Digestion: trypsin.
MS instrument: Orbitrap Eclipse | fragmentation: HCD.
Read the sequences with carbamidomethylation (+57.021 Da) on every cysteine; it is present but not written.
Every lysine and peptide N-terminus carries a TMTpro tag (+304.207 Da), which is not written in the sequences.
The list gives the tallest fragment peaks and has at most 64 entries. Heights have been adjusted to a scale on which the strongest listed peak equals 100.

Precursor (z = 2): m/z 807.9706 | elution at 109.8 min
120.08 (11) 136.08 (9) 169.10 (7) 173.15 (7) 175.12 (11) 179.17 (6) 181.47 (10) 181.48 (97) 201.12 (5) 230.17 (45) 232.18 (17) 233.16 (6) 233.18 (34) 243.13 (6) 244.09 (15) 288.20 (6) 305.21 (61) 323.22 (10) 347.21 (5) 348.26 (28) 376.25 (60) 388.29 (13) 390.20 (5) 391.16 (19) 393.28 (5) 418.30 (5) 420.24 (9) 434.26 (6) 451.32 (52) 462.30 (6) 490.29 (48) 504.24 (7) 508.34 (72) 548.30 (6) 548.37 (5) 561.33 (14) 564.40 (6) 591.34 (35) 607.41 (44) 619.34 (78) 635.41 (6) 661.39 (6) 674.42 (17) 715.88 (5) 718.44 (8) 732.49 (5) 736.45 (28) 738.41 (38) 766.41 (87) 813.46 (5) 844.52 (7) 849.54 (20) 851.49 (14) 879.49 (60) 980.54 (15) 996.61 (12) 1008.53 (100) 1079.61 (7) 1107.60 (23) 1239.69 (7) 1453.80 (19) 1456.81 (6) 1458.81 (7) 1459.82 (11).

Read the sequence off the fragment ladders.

Precursor m/z = 807.9706, charge = 2+, neutral mass = 1613.927 Da.

From the C-terminus, the y series, with water plus one proton (19.018) as its origin:
y1 451.32: +432.30 = K(+304.21)
y2 508.34: +57.02 = G
y3 607.41: +99.07 = V
y4 736.45: +129.04 = E
y5 849.54: +113.09 = L/I
y6 996.61: +147.07 = F
y8 1239.69: +243.08 = possibly D + Q, or E + N (order not shown)
How far from the last y ion to MH+? 375.24 = A with the terminal +304.21

Start at 1.007 (a proton) and follow the b series from the N-terminus:
b1 376.25: +375.24 = A with the terminal +304.21
b2 490.29: +114.04 = N
b3 619.34: +129.05 = E
b4 766.41: +147.07 = F
b5 879.49: +113.08 = L/I
b6 1008.53: +129.04 = E
b7 1107.60: +99.07 = V
From the final b ion to the whole peptide (MH+ minus water): 489.32 = possibly G + K(+304.21) (order not shown)

It matches ANEFLEVGK, which is 1613.927 Da by calculation. The ladders do not distinguish L from I.

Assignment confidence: 99%
What each peak is: 120.08: imm(F); 243.13: internal LE; 244.09: internal NE; 305.21: whole tag; 348.26: a1; 376.25: b1; 390.20: internal EFL; 391.16: internal NEF; 451.32: y1; 462.30: a2; 490.29: b2; 504.24: internal NEFL; 508.34: y2; 591.34: a3; 607.41: y3; 619.34: b3; 718.44: y4-H2O; 736.45: y4; 738.41: a4; 766.41: b4; 849.54: y5; 851.49: a5; 879.49: b5; 980.54: a6; 996.61: y6; 1008.53: b6; 1079.61: a7; 1107.60: b7; 1239.69: y8